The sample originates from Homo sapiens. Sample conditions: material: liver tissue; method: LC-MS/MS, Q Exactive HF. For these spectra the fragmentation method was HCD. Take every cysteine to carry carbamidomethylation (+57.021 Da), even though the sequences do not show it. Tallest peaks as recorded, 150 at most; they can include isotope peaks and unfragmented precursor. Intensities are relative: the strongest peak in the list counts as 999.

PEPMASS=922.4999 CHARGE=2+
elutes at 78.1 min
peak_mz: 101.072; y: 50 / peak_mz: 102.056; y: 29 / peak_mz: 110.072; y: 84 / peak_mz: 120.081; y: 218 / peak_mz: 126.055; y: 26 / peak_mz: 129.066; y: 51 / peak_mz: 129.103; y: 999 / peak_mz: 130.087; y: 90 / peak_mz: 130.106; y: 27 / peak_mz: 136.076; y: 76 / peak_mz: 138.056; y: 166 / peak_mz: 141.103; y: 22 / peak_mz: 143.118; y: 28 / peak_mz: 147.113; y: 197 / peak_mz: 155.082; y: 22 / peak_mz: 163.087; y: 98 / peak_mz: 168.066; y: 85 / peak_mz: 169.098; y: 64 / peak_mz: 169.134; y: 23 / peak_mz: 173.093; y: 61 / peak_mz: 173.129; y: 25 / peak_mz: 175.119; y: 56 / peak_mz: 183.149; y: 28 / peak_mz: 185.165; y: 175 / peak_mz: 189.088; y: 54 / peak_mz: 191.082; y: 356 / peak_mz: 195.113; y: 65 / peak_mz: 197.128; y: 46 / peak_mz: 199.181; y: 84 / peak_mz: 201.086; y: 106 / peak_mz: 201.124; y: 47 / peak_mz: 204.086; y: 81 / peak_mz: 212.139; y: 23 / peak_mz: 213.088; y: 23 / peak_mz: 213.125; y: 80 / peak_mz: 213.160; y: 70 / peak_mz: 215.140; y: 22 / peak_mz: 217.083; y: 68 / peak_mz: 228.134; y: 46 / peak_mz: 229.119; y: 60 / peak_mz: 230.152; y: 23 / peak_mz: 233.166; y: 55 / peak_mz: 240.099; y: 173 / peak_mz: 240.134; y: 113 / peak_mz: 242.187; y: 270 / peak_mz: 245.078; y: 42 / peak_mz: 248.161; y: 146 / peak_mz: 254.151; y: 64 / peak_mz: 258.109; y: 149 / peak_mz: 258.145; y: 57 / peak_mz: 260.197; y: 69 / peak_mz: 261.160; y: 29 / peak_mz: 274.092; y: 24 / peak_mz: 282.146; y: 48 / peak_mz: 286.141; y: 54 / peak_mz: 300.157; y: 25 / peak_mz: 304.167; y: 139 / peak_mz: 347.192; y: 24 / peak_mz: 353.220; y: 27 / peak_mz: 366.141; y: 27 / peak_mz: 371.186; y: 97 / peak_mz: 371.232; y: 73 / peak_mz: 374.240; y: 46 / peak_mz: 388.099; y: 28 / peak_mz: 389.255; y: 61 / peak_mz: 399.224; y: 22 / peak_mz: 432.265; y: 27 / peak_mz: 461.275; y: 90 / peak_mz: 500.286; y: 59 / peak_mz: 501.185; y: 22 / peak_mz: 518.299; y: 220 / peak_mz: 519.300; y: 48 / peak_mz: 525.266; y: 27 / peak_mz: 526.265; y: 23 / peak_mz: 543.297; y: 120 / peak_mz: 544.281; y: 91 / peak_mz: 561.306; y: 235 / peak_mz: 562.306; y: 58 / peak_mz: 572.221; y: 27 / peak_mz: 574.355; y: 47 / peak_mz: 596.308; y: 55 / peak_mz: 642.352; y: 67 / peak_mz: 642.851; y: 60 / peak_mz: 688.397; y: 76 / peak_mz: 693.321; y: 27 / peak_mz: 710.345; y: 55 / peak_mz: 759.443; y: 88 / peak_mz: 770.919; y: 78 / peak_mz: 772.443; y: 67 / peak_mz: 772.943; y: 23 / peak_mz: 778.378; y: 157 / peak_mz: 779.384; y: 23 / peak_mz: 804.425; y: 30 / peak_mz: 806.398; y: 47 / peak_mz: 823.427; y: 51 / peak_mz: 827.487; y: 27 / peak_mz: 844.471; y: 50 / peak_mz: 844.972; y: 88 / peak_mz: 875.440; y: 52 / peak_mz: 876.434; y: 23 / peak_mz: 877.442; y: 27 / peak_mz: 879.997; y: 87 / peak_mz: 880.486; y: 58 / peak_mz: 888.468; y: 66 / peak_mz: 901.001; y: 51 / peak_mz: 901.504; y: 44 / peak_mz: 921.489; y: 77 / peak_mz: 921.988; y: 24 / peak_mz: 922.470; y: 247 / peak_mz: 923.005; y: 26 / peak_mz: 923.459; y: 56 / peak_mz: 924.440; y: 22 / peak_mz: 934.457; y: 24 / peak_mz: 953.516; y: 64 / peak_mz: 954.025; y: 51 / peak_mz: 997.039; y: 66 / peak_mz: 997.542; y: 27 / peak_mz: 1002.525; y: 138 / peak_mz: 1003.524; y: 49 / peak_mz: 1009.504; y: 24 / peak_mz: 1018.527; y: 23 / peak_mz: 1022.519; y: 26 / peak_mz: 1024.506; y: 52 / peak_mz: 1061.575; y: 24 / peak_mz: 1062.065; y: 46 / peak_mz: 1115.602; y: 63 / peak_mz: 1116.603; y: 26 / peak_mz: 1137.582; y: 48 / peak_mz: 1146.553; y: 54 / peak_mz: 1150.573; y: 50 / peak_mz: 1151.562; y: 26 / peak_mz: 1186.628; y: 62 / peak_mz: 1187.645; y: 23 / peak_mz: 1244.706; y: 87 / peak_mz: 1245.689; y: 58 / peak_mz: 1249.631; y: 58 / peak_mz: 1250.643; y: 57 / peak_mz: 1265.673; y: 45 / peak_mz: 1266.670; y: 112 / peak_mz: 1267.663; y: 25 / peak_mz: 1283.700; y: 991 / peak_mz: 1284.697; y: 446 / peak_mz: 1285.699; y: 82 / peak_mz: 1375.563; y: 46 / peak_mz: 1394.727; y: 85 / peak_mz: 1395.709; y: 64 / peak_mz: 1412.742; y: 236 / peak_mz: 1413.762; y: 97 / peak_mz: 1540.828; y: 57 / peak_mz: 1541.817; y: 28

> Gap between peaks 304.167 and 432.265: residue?
For a gap of 128.098, the match is lysine (K), with residue mass 128.095.

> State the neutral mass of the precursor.
(m/z − 1.00728) × 2 = 1842.985 Da.

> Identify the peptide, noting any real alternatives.
[Carbamyl]-FLKEPALNEANLSNLK 99%

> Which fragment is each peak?
102.06 is immonium E, 120.08 is immonium F, 129.10 is y1-H2O+, 130.09 is y1-NH3+, 130.11 is y1-H2O+ iso1, 147.11 is y1+, 163.09 is a1+, 191.08 is b1+, 242.19 is y2-H2O+, 260.20 is y2+, 304.17 is b2+, 353.22 is internal LKE-H2O, 371.23 is internal LKE, 374.24 is y3+, 432.27 is b3+, 461.28 is y4+, 525.27 is internal PALNE, 543.30 is b4-H2O+, 544.28 is b4-NH3+, 561.31 is b4+, 562.31 is b4+ iso1, 574.36 is y5+, 596.31 is internal PALNEA, 642.35 is y12++, 642.85 is y12++ iso1, 688.40 is y6+, 759.44 is y7+, 770.92 is y14++, 888.47 is y8+, 1002.53 is y9+, 1003.52 is y9+ iso1, 1115.60 is y10+, 1116.60 is y10+ iso1, 1186.63 is y11+, 1265.67 is y12-H2O+, 1266.67 is y12-NH3+, 1267.66 is y12-NH3+ iso1, 1283.70 is y12+, 1284.70 is y12+ iso1, 1285.70 is y12+ iso2, 1394.73 is y13-H2O+, 1395.71 is y13-NH3+, 1412.74 is y13+, 1540.83 is y14+

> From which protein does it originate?
Proteasome activator complex subunit 1 (PSME1, Q06323), residues 43 to 58.